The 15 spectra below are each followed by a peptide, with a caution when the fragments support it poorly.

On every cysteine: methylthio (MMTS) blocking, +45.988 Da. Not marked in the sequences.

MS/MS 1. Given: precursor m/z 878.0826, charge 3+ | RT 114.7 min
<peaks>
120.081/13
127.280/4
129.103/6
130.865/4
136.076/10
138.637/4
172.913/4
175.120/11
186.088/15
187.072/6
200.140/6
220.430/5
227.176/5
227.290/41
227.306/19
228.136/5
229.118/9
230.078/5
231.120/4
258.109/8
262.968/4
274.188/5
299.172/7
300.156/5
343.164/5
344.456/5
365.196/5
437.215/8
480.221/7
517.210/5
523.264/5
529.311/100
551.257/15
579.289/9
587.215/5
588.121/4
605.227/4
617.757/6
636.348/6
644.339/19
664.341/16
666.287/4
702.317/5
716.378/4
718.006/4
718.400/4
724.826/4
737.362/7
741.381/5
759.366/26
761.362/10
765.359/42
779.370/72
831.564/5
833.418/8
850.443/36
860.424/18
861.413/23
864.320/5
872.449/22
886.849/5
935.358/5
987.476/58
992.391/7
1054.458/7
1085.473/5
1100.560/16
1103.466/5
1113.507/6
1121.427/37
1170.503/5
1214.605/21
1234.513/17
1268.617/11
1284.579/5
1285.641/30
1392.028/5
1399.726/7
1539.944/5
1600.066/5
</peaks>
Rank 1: MSEGQ[Deamidated]AMQAGELIANLDLDDPSAVR
Confidence: 0.85
Not ruled out: MSEGQAMQ[Deamidated]AGELIANLDLDDPSAVR [0.05]
Same sequence; the site is what is uncertain.
Measured neutral mass: 2631.226 Da | Residues the ladder does not order: M1-A6, M7-Q8, P21-A23
Peaks accounted for, assuming the first: {"y1": 175.120, "internal AN": 186.088, "internal EG": 187.072, "internal NL-CO": 200.140, "internal LI": 227.176, "internal NL": 228.136, "internal LD": 229.118, "internal GQ[Deamidated]A": 258.109, "y2": 274.188, "internal IAN": 299.172, "internal GEL": 300.156, "internal NLD": 343.164, "y5": 529.311, "b6-H2O": 587.215, "b6": 605.227, "y6": 644.339, "y7": 759.366, "b8": 864.320, "y8": 872.449, "b9": 935.358, "y9": 987.476, "b10": 992.391, "y10": 1100.560, "b11": 1121.427, "y11": 1214.605, "b12": 1234.513, "y12-NH3": 1268.617, "y12": 1285.641}

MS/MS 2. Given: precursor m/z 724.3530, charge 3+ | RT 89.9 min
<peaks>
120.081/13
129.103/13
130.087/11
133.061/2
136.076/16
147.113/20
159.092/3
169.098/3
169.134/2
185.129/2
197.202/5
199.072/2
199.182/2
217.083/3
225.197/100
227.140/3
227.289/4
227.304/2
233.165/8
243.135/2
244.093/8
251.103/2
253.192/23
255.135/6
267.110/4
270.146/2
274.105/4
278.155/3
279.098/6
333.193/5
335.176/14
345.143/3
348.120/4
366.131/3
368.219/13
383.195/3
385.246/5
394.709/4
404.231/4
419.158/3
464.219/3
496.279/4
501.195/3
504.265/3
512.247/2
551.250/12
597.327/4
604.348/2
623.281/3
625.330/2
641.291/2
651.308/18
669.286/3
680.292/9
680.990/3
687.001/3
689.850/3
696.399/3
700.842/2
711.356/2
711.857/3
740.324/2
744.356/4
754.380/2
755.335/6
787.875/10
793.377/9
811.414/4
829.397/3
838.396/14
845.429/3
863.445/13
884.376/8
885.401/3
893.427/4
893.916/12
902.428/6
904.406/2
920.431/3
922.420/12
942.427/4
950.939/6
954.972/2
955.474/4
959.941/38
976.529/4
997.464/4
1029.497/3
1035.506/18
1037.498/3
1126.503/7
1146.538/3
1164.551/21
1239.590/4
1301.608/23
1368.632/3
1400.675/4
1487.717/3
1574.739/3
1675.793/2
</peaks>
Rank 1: none found
Measured neutral mass: 2170.037 Da

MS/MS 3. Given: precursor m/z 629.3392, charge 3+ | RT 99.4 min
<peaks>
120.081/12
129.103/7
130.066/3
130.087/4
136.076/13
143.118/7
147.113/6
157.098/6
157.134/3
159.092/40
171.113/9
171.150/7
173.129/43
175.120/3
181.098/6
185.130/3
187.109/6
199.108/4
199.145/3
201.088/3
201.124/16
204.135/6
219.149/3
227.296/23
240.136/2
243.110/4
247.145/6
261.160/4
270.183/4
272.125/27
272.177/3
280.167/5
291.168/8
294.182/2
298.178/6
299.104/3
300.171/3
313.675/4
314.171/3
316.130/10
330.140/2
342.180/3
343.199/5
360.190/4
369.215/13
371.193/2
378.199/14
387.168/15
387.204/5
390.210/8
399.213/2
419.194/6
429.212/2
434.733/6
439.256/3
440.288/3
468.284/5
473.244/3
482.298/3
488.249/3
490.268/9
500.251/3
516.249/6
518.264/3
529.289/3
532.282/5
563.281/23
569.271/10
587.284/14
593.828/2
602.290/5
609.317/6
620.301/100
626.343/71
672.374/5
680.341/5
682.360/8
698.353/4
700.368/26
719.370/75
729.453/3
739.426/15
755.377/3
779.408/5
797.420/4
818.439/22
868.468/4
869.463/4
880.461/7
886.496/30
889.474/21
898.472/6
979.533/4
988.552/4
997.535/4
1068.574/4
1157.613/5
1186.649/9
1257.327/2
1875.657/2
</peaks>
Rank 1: SLWEALPTVAVVGGQSSGK
Confidence: 0.99
Not ruled out: none in contention
Measured neutral mass: 1884.996 Da | Residues the ladder does not order: S1-L2, G14-Q15
Peaks accounted for: {"y1-H2O": 129.103, "y1-NH3": 130.087, "internal VA-CO": 143.118, "y1": 147.113, "internal VG": 157.098, "internal AL-CO": 157.134, "W immonium": 159.092, "internal VA": 171.113, "internal VV-CO": 171.150, "a2": 173.129, "internal PT-H2O": 181.098, "internal AL": 185.130, "y2-NH3": 187.109, "internal PT": 199.108, "internal VV": 199.145, "internal EA": 201.088, "b2": 201.124, "y2": 204.135, "internal GGQ": 243.110, "internal VAV": 270.183, "internal LW-CO": 272.177, "internal PTV-H2O": 280.167, "y3": 291.168, "internal PTV": 298.178, "internal LW": 300.171, "internal EAL": 314.171, "internal WE": 316.130, "internal GGQS": 330.140, "internal VGGQ": 342.180, "y8++": 360.190, "internal PTVA": 369.215, "y4": 378.199, "internal WEA": 387.168, "b3": 387.204, "internal LWE": 429.212, "internal PTVAV": 468.284, "y5-H2O": 488.249, "internal LWEA": 500.251, "b4": 516.249, "y6": 563.281, "b5-H2O": 569.271, "b5": 587.284, "y13++": 593.828, "y7-H2O": 602.290, "y7": 620.301, "a6": 672.374, "b6-H2O": 682.360, "b6": 700.368, "y8": 719.370, "b7-H2O": 779.408, "b7": 797.420, "y9": 818.439, "b8-H2O": 880.461, "y10": 889.474, "b8": 898.472, "b9-H2O": 979.533, "y11": 988.552, "b9": 997.535, "b10": 1068.574, "y13": 1186.649}

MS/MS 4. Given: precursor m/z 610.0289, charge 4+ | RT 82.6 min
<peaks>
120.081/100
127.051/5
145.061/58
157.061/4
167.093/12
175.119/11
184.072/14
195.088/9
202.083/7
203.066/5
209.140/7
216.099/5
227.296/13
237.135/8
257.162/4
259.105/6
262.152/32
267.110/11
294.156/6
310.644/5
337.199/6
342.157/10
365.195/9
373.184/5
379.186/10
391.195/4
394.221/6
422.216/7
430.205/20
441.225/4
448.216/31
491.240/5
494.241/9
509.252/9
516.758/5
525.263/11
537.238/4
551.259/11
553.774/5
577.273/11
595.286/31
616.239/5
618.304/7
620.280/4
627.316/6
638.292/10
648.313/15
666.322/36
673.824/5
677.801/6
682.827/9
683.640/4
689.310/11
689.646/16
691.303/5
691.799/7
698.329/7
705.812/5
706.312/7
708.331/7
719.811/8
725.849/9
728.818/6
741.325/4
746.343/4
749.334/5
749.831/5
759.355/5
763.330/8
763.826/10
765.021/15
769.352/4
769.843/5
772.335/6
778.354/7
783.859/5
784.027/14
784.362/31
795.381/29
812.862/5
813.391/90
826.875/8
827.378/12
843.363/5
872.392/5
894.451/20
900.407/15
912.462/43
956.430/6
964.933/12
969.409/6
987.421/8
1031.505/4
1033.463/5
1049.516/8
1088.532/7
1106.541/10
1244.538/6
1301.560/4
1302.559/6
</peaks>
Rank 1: no reliable match
Measured neutral mass: 2436.086 Da

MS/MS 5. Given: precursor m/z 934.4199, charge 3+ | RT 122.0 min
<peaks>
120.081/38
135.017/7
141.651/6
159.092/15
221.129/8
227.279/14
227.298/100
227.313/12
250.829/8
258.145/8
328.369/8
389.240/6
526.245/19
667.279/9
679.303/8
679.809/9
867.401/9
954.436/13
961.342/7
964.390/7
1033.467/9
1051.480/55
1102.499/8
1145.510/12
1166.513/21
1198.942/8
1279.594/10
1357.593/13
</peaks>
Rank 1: WYEHLGMLDETFLDPSSLECIEK
Confidence: 0.90
Not ruled out: none in contention
Measured neutral mass: 2800.238 Da | Residues the ladder does not order: W1-D9, E10-F12, S17-L18, E19-C20, I21-K23
Peaks accounted for: {"F immonium": 120.081, "W immonium": 159.092, "y2-H2O": 258.145, "y3": 389.240, "y9++": 526.245, "y5": 667.279, "b11-H2O++": 679.303, "b11-H2O++ M+1": 679.809, "y7": 867.401, "y8": 954.436, "y9-H2O": 1033.467, "y9": 1051.480, "b9": 1145.510, "y10": 1166.513, "y11": 1279.594, "b11-H2O": 1357.593}

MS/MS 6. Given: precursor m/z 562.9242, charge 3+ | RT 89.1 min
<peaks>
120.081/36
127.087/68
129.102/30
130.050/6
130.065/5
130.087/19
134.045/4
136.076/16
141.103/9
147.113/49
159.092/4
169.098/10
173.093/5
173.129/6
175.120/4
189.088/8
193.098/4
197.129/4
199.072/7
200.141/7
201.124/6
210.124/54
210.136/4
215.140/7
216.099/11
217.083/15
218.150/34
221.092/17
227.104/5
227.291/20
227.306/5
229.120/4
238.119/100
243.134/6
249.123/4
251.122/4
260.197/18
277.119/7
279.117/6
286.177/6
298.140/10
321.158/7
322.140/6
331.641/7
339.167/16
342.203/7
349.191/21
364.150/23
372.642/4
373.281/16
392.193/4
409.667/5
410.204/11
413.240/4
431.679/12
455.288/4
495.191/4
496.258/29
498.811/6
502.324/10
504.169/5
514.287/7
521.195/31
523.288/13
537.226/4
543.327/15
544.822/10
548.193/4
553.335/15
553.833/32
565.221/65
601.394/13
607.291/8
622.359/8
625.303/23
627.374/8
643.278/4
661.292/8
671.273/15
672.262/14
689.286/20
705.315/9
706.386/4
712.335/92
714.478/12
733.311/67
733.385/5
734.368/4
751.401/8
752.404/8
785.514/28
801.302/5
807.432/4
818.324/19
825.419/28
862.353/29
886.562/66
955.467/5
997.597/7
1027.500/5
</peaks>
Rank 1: TNVPEPAELSEFMAK with an aluminium ion in place of three protons (+23.958 Da) (unlocalised)
Confidence: 0.90
Not ruled out: none in contention
Measured neutral mass: 1685.751 Da
Peaks accounted for: {"F immonium": 120.081, "y1-H2O": 129.102, "y1-NH3": 130.087, "y1": 147.113, "b2-NH3": 199.072, "y2-H2O": 200.141, "y2-NH3": 201.124, "b2": 216.099, "y2": 218.150, "b3-NH3": 298.140, "y3": 349.191, "internal SEF": 364.150, "internal SEFM": 495.191, "y4": 496.258, "a5": 537.226, "b5-NH3": 548.193, "b5": 565.221, "y5-H2O": 607.291, "y5": 625.303, "a7": 705.315, "y6": 712.335, "b7": 733.311, "y7": 825.419, "b8": 862.353}

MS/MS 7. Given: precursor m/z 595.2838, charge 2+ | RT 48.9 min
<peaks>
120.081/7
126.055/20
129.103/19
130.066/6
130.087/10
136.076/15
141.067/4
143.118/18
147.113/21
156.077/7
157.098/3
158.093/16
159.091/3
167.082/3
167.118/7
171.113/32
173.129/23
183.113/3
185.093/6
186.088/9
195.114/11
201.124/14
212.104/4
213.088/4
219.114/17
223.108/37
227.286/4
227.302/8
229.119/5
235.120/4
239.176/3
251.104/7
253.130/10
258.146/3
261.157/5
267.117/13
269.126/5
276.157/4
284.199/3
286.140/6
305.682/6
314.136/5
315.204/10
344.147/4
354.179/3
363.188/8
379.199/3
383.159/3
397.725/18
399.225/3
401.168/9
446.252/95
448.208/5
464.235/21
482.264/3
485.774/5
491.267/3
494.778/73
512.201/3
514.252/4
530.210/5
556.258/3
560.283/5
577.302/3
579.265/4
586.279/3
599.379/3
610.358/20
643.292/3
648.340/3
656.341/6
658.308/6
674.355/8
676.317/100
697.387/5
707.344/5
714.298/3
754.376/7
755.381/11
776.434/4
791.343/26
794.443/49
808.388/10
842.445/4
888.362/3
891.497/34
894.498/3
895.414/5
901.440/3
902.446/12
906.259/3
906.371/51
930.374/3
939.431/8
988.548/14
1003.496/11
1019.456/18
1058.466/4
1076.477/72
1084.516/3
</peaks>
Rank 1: IGLDDPDTSEK
Confidence: 0.99
Not ruled out: none in contention
Measured neutral mass: 1188.553 Da | Residues the ladder does not order: none
Peaks accounted for: {"y1-H2O": 129.103, "y1-NH3": 130.087, "a2": 143.118, "y1": 147.113, "b2": 171.113, "y2-H2O": 258.146, "y2": 276.157, "b3": 284.199, "internal GLD": 286.140, "internal PDT": 314.136, "internal LDD": 344.147, "y3": 363.188, "b4": 399.225, "internal GLDD": 401.168, "y4": 464.235, "b5": 514.252, "internal PDTSE": 530.210, "y5": 579.265, "parent-H2O++": 586.279, "y6-H2O": 658.308, "y6": 676.317, "y7": 791.343, "y8-H2O": 888.362, "y8": 906.371, "y9": 1019.456, "y10-H2O": 1058.466, "y10": 1076.477}

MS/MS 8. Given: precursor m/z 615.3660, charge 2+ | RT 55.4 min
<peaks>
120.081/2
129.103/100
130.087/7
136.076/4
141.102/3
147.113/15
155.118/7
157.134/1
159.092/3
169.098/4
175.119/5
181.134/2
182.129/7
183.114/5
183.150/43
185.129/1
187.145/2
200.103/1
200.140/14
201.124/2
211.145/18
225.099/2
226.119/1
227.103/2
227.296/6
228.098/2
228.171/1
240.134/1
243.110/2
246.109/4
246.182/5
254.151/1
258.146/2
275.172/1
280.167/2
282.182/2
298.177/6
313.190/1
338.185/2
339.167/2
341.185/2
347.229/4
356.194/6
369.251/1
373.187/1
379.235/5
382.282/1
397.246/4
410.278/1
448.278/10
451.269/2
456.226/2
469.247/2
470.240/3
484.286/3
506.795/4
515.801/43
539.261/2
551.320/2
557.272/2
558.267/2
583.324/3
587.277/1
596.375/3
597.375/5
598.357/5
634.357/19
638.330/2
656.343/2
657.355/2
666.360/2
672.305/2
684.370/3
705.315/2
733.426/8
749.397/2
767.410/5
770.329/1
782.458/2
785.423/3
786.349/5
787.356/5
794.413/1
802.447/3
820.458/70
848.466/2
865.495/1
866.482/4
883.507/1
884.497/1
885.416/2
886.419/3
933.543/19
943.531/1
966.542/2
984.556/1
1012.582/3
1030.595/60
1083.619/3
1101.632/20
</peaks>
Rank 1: KAPISVWTTVK
Confidence: 0.99
Not ruled out: none in contention
Measured neutral mass: 1228.717 Da | Residues the ladder does not order: none
Peaks accounted for: {"y1-H2O": 129.103, "y1-NH3": 130.087, "internal AP-CO": 141.102, "y1": 147.113, "W immonium": 159.092, "internal AP": 169.098, "b2-H2O": 182.129, "b2-NH3": 183.114, "internal PI-CO": 183.150, "b2": 200.140, "internal IS": 201.124, "internal PI": 211.145, "y2-H2O": 228.171, "y2": 246.182, "b3-NH3": 280.167, "internal API": 282.182, "internal PIS": 298.177, "y3": 347.229, "internal SVW": 373.187, "a4": 382.282, "internal PISV": 397.246, "b4": 410.278, "y4": 448.278, "y9-H2O++": 506.795, "y9++": 515.801, "y10++": 551.320, "internal PISVW": 583.324, "b6": 596.375, "y5": 634.357, "internal PISVWT": 684.370, "y6": 733.426, "b7": 782.458, "y7-H2O": 802.447, "y7": 820.458, "b8-H2O": 865.495, "b8-NH3": 866.482, "b8": 883.507, "y8": 933.543, "b9-H2O": 966.542, "b9": 984.556, "y9-H2O": 1012.582, "y9": 1030.595, "b10": 1083.619, "y10": 1101.632}

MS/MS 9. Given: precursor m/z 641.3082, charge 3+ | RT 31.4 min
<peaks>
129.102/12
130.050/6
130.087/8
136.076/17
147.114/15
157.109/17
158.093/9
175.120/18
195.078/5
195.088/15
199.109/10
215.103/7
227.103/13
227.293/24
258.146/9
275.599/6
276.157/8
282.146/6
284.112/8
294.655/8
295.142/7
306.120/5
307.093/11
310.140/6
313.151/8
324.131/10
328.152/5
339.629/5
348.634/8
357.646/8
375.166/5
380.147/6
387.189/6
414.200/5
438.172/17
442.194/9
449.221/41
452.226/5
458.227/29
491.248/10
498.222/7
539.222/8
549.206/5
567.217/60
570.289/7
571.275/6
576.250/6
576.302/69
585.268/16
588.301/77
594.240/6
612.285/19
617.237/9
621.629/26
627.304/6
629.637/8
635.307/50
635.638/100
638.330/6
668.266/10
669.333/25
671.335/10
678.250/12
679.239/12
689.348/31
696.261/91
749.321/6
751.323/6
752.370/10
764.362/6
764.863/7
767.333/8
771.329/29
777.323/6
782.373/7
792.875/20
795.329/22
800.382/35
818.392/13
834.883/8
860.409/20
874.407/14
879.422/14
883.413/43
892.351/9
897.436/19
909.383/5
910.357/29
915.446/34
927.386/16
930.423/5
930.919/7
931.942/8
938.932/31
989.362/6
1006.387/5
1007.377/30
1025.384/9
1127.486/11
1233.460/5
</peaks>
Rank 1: RPSEDADGASR[Dimethyl]GGSVGGYR
Confidence: 0.85
Not ruled out: anything else [0.15]
Measured neutral mass: 1920.903 Da | Residues the ladder does not order: S3-D5, A6-D7, G8-R11, S14-V15
Peaks accounted for: {"Y immonium": 136.076, "y1-H2O": 157.109, "y1-NH3": 158.093, "y1": 175.120, "y4": 452.226, "y12++": 576.302, "b5": 585.268, "parent-H2O+++": 635.307, "parent-NH3+++": 635.638, "y6": 638.330, "y14++": 669.333, "y8": 752.370, "b16++": 764.362, "b16++ M+1": 764.863, "b7": 771.329, "b17++": 792.875, "y17++": 834.883, "b18++": 874.407, "y18++": 883.413}

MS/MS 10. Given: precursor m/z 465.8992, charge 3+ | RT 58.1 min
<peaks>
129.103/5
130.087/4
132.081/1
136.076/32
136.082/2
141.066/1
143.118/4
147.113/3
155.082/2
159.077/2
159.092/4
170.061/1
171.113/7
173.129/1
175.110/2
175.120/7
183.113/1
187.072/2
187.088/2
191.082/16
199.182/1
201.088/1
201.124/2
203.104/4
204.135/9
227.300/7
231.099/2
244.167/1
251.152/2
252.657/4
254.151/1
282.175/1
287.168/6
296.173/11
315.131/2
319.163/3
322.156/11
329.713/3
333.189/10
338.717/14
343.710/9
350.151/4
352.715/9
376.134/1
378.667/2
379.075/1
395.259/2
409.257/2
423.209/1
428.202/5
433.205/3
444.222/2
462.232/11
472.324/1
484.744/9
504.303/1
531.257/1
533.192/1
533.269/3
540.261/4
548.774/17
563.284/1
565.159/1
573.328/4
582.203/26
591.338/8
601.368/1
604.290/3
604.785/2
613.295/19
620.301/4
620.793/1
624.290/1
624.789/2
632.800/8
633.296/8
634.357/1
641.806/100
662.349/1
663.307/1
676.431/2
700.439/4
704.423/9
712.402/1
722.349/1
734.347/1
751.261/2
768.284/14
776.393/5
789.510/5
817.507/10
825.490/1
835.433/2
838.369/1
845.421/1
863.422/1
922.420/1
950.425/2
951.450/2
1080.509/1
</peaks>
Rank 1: unknown
Measured neutral mass: 1394.676 Da

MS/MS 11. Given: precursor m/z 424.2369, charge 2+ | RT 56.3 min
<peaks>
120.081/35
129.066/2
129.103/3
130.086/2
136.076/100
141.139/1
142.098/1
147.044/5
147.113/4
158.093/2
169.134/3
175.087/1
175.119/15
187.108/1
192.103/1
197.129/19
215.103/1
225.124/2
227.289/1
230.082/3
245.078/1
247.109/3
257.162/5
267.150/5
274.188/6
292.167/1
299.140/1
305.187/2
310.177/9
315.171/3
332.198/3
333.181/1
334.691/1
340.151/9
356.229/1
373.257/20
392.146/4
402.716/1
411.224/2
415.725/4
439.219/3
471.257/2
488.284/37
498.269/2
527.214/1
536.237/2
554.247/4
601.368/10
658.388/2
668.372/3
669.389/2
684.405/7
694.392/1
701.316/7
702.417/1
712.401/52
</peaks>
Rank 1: YT[Dehydrated]IDVVR
Confidence: 0.85
Not ruled out: anything else [0.15]
Measured neutral mass: 846.459 Da | Residues the ladder does not order: none
Peaks accounted for: {"Y immonium": 136.076, "y1-NH3": 158.093, "internal T[Dehydrated]I-CO": 169.134, "y1": 175.119, "internal DV-CO": 187.108, "internal T[Dehydrated]I": 197.129, "internal DV": 215.103, "b2": 247.109, "y2-NH3": 257.162, "y2": 274.188, "a3": 332.198, "y3-NH3": 356.229, "y3": 373.257, "internal T[Dehydrated]IDV": 411.224, "parent-NH3++": 415.725, "y4-NH3": 471.257, "y4": 488.284, "y5": 601.368, "y6": 684.405}

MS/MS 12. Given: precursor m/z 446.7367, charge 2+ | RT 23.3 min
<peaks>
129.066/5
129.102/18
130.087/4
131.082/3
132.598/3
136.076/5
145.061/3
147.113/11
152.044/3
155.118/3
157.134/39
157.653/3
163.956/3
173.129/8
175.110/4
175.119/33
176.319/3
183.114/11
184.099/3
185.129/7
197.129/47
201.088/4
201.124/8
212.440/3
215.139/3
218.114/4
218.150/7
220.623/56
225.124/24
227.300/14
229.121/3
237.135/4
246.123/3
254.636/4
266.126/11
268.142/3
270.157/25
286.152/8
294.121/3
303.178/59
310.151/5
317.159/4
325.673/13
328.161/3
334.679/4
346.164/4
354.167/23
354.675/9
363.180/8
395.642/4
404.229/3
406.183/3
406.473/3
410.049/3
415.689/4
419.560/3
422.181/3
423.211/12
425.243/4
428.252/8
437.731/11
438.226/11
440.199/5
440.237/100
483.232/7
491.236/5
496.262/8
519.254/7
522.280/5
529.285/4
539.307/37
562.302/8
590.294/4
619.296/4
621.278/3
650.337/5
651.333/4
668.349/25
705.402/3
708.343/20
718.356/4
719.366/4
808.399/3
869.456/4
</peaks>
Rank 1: [Glu->pyro-Glu]-ELEVHQR
Confidence: 0.75
Not ruled out: anything else [0.25]
Measured neutral mass: 891.459 Da
Peaks accounted for: {"y1": 175.119, "a2": 197.129, "internal EV-CO": 201.124, "b2": 225.124, "internal EV": 229.121, "internal VH": 237.135, "internal HQ": 266.126, "y4++": 270.157, "y2-NH3": 286.152, "y2": 303.178, "y5-H2O++": 325.673, "y5++": 334.679, "b3": 354.167, "y3-NH3": 423.211, "parent-H2O++": 437.731, "parent-NH3++": 438.226, "y3": 440.237, "y4-NH3": 522.280, "y4": 539.307, "a5": 562.302, "b5": 590.294, "y5-H2O": 650.337, "y5": 668.349, "b6": 718.356}

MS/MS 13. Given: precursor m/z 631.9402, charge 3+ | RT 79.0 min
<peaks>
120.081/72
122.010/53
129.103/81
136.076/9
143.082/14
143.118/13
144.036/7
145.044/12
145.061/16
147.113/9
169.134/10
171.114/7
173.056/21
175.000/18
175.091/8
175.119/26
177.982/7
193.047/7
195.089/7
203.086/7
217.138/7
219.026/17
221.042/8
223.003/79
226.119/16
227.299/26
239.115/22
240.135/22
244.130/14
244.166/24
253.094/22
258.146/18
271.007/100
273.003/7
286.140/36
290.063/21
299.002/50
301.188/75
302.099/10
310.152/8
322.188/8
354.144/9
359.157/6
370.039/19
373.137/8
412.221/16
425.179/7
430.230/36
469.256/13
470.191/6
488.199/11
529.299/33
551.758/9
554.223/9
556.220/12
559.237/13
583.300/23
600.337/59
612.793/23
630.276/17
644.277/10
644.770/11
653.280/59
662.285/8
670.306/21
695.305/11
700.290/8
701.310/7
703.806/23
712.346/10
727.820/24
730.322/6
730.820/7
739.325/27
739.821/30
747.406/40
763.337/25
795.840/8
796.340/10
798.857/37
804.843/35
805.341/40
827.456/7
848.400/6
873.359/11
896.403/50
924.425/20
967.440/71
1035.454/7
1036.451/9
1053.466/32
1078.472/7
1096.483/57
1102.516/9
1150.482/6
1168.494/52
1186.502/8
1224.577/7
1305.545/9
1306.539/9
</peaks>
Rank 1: none found
Measured neutral mass: 1892.799 Da

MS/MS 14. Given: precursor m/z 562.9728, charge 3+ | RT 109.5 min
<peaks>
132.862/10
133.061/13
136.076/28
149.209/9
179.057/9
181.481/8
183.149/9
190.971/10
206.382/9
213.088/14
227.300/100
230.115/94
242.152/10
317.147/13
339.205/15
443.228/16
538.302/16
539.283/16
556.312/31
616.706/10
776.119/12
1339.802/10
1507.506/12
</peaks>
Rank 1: QISNIPIQLSIYSPN
Confidence: 0.90
Not ruled out: none in contention
Measured neutral mass: 1685.897 Da | Residues the ladder does not order: Q1-I2, S3-N4, P6-Y12
Peaks accounted for: {"y1": 133.061, "Y immonium": 136.076, "y2-NH3": 213.088, "y2": 230.115, "b2": 242.152, "y3": 317.147, "internal PIQ": 339.205, "b4": 443.228, "b5-H2O": 538.302, "b5-NH3": 539.283, "b5": 556.312}

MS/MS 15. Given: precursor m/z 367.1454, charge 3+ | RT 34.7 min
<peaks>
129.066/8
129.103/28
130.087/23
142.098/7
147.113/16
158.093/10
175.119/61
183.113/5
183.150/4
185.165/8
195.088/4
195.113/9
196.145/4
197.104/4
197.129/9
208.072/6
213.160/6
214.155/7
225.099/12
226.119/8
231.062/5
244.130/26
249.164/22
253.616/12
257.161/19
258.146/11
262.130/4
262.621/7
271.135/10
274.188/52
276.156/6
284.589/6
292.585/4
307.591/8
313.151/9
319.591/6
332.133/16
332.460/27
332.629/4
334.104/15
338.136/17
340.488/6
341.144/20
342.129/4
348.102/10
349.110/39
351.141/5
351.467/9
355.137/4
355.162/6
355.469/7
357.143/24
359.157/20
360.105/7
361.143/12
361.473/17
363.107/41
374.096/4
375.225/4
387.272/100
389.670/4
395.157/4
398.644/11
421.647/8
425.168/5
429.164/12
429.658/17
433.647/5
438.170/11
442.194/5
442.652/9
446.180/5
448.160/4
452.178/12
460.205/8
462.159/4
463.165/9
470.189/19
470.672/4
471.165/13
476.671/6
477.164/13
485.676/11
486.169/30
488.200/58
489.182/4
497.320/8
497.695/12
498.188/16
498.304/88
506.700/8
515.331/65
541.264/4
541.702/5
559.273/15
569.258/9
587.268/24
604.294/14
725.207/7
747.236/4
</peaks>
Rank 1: SHCIAEVEK and a calcium ion in place of two protons (+37.947 Da), position not fixed by the fragments
Confidence: 0.90
Not ruled out: none in contention
Measured neutral mass: 1098.414 Da
Peaks accounted for: {"y1-H2O": 129.103, "y1-NH3": 130.087, "y1": 147.113, "a2": 197.104, "b2": 225.099, "y2-H2O": 258.146, "y2": 276.156, "y8+++": 338.136, "y6-NH3++": 355.162, "parent-H2O+++": 361.143, "parent-NH3+++": 361.473, "b6++": 363.107, "b3": 374.096, "y3": 375.225, "y7-H2O++": 429.164, "y7-NH3++": 429.658, "y7++": 438.170, "b8++": 477.164, "y8-H2O++": 497.695, "y8-NH3++": 498.188, "y8++": 506.700, "b6": 725.207}

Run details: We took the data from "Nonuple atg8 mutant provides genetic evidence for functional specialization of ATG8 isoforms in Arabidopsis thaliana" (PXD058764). The origin of the sample is Arabidopsis thaliana. Conditions of this sample: strain: Col-0; material: seedlings, 7-day-old; extract: streptavidin pull-down of biotinylated proteins, on-bead trypsin digest. Proteolytic enzyme: trypsin. Peptides were fragmented with HCD and the spectra were recorded on Orbitrap Exploris 480.